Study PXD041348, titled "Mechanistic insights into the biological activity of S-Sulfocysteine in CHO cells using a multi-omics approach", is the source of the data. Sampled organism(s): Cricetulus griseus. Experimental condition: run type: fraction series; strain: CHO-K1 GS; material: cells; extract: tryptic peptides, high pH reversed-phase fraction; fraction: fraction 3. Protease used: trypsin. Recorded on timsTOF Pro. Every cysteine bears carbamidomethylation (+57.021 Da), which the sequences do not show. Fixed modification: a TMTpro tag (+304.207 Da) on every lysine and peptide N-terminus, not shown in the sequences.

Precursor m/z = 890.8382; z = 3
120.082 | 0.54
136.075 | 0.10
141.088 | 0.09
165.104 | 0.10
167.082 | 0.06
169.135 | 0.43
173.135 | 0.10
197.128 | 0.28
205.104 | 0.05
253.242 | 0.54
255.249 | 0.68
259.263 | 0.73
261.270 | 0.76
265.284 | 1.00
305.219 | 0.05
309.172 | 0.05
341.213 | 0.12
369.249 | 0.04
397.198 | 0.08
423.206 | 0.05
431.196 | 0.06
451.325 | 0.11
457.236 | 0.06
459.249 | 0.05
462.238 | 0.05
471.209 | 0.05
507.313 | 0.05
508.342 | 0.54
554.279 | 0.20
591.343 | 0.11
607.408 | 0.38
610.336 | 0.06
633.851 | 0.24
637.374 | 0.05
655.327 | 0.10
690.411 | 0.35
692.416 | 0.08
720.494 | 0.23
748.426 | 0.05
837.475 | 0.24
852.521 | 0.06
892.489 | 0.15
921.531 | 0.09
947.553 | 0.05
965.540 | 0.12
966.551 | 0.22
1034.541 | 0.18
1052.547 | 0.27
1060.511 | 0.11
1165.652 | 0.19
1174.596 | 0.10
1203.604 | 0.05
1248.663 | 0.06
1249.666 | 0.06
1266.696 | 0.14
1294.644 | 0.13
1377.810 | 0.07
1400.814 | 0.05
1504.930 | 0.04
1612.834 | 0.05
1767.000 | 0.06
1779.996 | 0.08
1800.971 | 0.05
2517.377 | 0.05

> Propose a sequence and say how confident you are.
TAGGVFQSITPVEIDMIVGK
Conf.: confident, 99%

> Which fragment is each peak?
Imm-F at 120.082, y1 at 451.325, internal VFQS at 462.238, y2 at 508.342, internal PVEID at 554.279, b4 at 591.343, y3 at 607.408, b5 at 690.411, y4 at 720.494, b6 at 837.475, b7 at 965.540, y6 at 966.551, b9 at 1165.652, b10-NH3 at 1249.666, b10 at 1266.696

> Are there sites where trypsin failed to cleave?
No missed sites.